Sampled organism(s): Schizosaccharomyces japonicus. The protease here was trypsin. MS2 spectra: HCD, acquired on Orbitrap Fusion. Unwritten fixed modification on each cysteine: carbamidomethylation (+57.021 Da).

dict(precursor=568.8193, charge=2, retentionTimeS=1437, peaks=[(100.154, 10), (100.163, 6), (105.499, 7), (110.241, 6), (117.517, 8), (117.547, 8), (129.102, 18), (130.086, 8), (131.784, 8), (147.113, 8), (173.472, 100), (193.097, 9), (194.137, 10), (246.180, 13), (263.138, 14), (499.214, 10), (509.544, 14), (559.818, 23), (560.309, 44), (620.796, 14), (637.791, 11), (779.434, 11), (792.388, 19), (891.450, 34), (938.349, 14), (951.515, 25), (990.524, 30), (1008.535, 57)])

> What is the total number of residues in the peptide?
A total of 11 residues.

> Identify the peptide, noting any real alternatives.
KGTAAFSEVVK [0.99]

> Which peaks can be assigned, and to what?
129.102 = y(1)-H2O, 130.086 = y(1)-NH3, 147.113 = y(1), 246.180 = y(2), 559.818 = prec-H2O^2, 560.309 = prec-NH3^2, 779.434 = y(7), 792.388 = b(8), 891.450 = b(9), 951.515 = y(9), 990.524 = b(10), 1008.535 = y(10)

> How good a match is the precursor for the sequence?
+0.3 ppm, based on a calculated m/z of 568.8191.

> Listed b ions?
b8, b9 and b10.

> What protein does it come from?
Homoserine dehydrogenase (hom6, B6K3G8), residues 272 to 282.